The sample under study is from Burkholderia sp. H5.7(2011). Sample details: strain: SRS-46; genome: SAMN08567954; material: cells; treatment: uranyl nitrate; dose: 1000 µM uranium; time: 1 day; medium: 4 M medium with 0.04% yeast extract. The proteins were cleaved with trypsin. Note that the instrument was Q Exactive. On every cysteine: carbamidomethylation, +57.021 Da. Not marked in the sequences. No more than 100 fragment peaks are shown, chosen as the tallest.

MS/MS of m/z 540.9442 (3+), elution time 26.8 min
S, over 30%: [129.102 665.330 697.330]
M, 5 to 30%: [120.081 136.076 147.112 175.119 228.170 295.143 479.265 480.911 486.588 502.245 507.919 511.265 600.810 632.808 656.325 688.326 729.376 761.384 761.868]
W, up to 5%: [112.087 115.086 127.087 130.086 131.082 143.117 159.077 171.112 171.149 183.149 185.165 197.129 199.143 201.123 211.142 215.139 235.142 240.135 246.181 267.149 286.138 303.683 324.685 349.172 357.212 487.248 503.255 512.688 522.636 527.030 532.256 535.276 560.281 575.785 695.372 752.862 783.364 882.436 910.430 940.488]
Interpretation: VKENEPFEVAM[Oxidation]RR
ID confidence: confident, 99%
Modified residues: oxidation on M11
Precursor error: +1.1 ppm
Explained intensity: 53%
Bonds covered: 7 of 12
Order not shown by the fragments: P6-E8, V9-R12
Identified fragments: imm. R-NH3 (112.087), imm. F (120.081), y1 (175.119), b2-NH3 (211.142), b2 (228.170), y5 2+ (324.685), b3 (357.212), y8-CH4SO 2+ (479.265), y12 3+ (507.919), y8 2+ (511.265), y9 2+ (575.785), y10-CH4SO 2+ (600.810), y10 2+ (632.808), y11-CH4SO 2+ (665.330), y11-H2O 2+ (688.326), y11 2+ (697.330), y12-CH4SO 2+ (729.376), y12-NH3 2+ (752.862), y12 2+ (761.384)